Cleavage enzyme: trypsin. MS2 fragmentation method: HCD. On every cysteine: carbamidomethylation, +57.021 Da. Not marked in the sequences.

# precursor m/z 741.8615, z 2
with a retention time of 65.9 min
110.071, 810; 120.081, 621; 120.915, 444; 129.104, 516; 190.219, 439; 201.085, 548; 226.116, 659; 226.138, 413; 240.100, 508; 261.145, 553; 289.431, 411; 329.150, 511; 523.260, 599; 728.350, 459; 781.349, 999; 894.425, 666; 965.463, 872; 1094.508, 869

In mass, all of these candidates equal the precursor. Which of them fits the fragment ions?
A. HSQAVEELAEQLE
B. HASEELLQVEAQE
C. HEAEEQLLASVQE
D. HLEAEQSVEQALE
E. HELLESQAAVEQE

A fits best.

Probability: 0.99
Assigned peaks:
- 781.349: b7
- 965.463: b9
- 1094.508: b10
- 110.071: imm(H)
- 894.425: b8
- 523.260: b5
- 261.145: y2
- 201.085: int AE